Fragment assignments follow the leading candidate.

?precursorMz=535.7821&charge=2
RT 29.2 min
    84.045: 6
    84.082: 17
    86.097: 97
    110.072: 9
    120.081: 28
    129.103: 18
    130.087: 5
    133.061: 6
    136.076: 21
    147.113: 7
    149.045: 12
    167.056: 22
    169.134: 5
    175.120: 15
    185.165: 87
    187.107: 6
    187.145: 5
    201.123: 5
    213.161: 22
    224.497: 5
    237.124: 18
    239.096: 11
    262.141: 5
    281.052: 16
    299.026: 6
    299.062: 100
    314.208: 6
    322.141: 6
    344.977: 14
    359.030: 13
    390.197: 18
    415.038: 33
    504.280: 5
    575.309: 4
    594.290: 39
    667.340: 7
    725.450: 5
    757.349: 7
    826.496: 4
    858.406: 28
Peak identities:
147.113,y1 +K
262.141,y2 +D
390.197,y4 +GA
594.290,y6 +GF
757.349,y7 +Y
858.406,y8 +T
213.161,b2 +LV
314.208,b3 +T
129.103,y1-H2O
130.087,y1-NH3
185.165,a2
201.123,internal VT
322.141,internal TYG
84.082,K-NH3 immonium
86.097,L/I immonium
120.081,F immonium
136.076,Y immonium
Peptide: LVTYGFGADK
Conf.: 0.99
Calculated mass: 1069.5444 Da
Error: +4.9 ppm
Bond coverage: 6 of 9
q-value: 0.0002
Protein's organism: Sordaria macrospora
Order not fixed by the main ion series: L1-V2, G5-F6, G7-A8

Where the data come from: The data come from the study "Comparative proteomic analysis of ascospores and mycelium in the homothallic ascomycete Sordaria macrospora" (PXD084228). Species sampled: Sordaria macrospora. Sample conditions: genotype: wild type; medium: SWG medium. Peptides were produced with trypsin as the protease. Instrument: Q Exactive HF, HCD.